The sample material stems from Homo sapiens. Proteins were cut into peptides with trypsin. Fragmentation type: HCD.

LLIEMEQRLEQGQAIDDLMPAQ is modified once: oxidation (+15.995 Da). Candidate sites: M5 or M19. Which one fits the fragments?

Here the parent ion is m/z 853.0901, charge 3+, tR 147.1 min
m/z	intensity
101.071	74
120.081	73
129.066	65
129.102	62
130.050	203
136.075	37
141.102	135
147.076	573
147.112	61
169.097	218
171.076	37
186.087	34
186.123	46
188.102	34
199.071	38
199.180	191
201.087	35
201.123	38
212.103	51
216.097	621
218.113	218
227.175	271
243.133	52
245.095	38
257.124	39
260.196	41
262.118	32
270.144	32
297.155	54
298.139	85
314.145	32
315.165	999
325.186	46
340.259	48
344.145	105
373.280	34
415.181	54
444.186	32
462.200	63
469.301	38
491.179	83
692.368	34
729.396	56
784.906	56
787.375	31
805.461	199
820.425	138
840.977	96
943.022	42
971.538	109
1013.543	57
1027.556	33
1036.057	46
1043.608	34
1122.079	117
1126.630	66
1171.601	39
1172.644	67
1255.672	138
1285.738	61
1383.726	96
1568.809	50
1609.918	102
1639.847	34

The modification is placed on M19, which gives LLIEMEQRLEQGQAIDDLM(+15.99)PAQ. Take b14^2 at 820.425, b10 at 1255.672 and b11 at 1383.726: this evidence fits M19 and not M5.

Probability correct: 0.99
Fragment matches: y1 147.076 | y2 218.113 | y3 315.165 | y4 462.200 | b2 227.175 | b3 340.259 | b4 469.301 | b8 1013.543 | b9 1126.630 | b10 1255.672 | b11 1383.726 | b11^2 692.368 | b13 1568.809 | b13^2 784.906 | b14 1639.847 | b14^2 820.425 | y1-H2O 129.066 | y1-NH3 130.050 | y2-NH3 201.087 | y3-H2O 297.155 | y3-NH3 298.139 | a2 199.180 | int PA-CO 141.102 | int PA 169.097 | int QG 186.087 | int IE 243.133 | int M(+15.99)P 245.095 | int GQA 257.124 | int QGQ 314.145 | int IDD 344.145 | int AIDD 415.181 | int DDLM(+15.99) 491.179 | immonium Q 101.071